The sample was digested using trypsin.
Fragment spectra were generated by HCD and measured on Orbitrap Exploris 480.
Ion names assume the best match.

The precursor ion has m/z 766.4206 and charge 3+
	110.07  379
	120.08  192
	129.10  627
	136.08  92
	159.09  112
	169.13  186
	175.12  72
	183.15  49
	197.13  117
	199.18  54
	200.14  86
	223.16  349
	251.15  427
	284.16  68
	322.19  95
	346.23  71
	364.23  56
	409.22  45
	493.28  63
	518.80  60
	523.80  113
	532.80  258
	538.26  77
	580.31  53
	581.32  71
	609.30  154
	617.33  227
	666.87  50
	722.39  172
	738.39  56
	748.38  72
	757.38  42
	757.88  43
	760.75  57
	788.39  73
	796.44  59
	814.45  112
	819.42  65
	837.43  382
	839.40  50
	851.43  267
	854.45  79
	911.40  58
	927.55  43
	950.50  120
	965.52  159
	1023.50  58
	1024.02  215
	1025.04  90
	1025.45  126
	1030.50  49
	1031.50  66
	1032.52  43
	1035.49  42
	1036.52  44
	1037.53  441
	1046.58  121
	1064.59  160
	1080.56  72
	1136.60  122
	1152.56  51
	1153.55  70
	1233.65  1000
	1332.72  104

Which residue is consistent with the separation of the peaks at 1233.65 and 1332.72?
The two peaks differ by 99.07; this matches valine (V), residue mass 99.07.

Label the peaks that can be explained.
175.12 y1
322.19 y2
538.26 y4
609.30 y5
722.39 y6
851.43 y7
950.50 y8
1037.53 y9
1136.60 y10
1233.65 y11
617.33 y11 2+
1332.72 y12
666.87 y12 2+
251.15 b2
364.23 b3
493.28 b4
580.31 b5
837.43 b7
965.52 b8
1064.59 b9
532.80 b9 2+
581.32 b10 2+
346.23 b3-H2O
748.38 b6-H2O
819.42 b7-H2O
1046.58 b9-H2O
523.80 b9-H2O 2+
223.16 a2
760.75 parent-NH3 3+
169.13 internal-VP-CO
197.13 internal-VP
200.14 internal-AK
284.16 internal-PVS
110.07 H immonium
120.08 F immonium
159.09 W immonium

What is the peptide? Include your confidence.
HLLESWAKVPVSVEIASEFR
Confidence: 99%

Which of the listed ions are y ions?
y1, y2, y4, y5, y6, y7, y8, y9, y10, y11 and y12.

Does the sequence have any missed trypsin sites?
1 (after K8).